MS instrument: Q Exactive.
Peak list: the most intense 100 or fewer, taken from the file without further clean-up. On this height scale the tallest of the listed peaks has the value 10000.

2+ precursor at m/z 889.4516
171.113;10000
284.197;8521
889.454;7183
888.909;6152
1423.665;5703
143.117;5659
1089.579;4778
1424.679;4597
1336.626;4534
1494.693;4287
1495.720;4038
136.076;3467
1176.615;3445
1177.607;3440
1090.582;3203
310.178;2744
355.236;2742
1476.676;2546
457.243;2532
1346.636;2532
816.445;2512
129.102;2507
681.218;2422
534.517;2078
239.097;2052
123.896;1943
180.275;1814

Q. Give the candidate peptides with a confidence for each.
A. AVLASC[+57.0215]SPFFQLFYK 99%

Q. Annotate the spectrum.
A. 171.113 = b2; 284.197 = b3; 889.454 = parent++; 1423.665 = y11; 143.117 = a2; 1089.579 = y8; 1424.679 = y11 isotope; 1336.626 = y10; 1494.693 = y12; 1495.720 = y12 isotope; 136.076 = Imm-Y; 1176.615 = y9; 1177.607 = y9 isotope; 1090.582 = y8 isotope; 310.178 = y2; 355.236 = b4; 1476.676 = y12-H2O; 457.243 = y3; 129.102 = y1-H2O

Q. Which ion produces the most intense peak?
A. The peak at m/z 171.113 is b2: the first 2 residues (AV), charge 1+.

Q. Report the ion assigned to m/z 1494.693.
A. Peak at m/z 1494.693, assigned y12: the last 12 residues (ASCSPFFQLFYK), charge 1+.

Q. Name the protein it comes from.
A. Zinc finger and BTB domain-containing protein 3 (ZBTB3, Q9H5J0), residues 90 to 104.